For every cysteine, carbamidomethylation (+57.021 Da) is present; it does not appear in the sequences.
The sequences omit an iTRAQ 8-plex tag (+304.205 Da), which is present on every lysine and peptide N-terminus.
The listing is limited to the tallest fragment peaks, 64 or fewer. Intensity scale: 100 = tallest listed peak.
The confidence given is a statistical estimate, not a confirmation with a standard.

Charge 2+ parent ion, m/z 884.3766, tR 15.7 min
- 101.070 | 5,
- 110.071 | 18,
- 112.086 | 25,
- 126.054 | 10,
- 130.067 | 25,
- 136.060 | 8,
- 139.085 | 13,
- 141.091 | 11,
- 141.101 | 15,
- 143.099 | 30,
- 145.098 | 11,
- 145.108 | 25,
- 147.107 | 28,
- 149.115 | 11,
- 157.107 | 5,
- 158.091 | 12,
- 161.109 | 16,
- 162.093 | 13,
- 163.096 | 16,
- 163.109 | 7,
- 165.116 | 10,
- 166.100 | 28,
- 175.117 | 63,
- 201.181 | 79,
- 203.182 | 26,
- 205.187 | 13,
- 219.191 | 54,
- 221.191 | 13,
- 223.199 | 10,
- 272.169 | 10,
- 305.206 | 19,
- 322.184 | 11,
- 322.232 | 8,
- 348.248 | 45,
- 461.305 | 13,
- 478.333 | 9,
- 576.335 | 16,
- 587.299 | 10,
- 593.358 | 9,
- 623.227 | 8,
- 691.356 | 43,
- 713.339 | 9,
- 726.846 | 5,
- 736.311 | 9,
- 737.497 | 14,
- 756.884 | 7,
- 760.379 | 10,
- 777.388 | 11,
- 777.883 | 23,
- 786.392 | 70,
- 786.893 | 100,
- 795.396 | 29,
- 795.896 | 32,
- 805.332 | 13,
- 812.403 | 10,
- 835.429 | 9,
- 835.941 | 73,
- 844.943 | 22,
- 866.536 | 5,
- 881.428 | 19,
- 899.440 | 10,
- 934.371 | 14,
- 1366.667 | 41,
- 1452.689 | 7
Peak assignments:
175.117,y1 +R
322.184,y2 +F
587.299,y4 +HQ
461.305,b1 +R
576.335,b2 +D
691.356,b3 +D
157.107,y1-H2O
158.091,y1-NH3
713.339,y6-H3PO4
812.403,y7-H3PO4
760.379,b4-H3PO4
101.070,Q immonium
110.071,H immonium
112.086,R-NH3 immonium
Plausible peptides:
- RDDS[Phospho]VGS[Phospho]HQFR: very strong
Modified residues: phosphorylation on S4 and phosphorylation on S7; Molecular formula: C60[13C]7H108N23[15N]O28P2; Calculated mass: 1766.7445 Da; Mass error: -3.3 ppm; Protein match: Eukaryotic translation initiation factor 4H2, isoform A (eIF4H2, Q9VA45); Location: 192-202

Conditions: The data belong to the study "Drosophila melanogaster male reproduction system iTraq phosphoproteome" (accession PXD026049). The sample was obtained from Drosophila melanogaster. Male reproductive systems (testis, accessory gland, ejaculatory duct and bulb) dissected; proteins extracted, digested, iTRAQ-labelled, phosphopeptides enriched with TiO2; LC-MS/MS on Q Exactive HF. Protease used: trypsin. MS instrument: Q Exactive HF | fragmentation: HCD.